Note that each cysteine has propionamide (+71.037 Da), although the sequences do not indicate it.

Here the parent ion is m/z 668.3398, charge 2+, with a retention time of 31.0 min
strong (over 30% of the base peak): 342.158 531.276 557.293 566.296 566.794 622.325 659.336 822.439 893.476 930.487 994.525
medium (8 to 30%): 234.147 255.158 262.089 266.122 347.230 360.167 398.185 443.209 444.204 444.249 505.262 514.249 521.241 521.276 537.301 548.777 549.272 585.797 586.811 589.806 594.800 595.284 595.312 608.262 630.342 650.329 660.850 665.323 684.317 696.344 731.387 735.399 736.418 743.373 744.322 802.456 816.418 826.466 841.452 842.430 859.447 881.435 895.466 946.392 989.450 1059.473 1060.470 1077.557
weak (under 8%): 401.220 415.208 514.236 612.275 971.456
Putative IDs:
  FGHTASITCLSK | 99%
Modifications: only the fixed ones
Molecular formula: C58H94N16O18S
Calculated mass: 1334.6653 Da
Error: -0.2 ppm
Explained intensity: 56%
Protein match: WD repeat-containing protein 7 (WDR7, Q9Y4E6)
Position in protein: 61-72
Observed mass: 1334.665 Da
Specificity: one end was not made by the enzyme
Marked peaks: y8 893.476; y9 994.525; precursor-18(2+) 659.336; y10-18(2+) 557.293; y7 822.439; y10(2+) M+1 566.794; y10(2+) 566.296; b3 342.158; y5 622.325; y3 347.230; y6 735.399; y11(2+) 594.800; b9 989.450; y11-18(2+) 585.797; y4 521.276; b4 443.209; b7-18 696.344; y2 234.147; b11(2+) 595.284; b5 514.236; a4 415.208

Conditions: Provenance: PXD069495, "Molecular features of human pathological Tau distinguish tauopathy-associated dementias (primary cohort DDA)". The sample comes from Homo sapiens. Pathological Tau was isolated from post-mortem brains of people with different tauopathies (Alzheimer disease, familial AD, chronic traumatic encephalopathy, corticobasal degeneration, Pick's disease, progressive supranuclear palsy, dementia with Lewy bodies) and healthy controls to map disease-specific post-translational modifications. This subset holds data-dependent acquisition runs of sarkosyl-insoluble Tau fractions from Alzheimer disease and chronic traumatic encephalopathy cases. The sample: material: cerebral cortex; clinical group: Alzheimer disease; extract: sarkosyl-insoluble fraction. The sample was digested using trypsin. Data acquired on timsTOF Pro.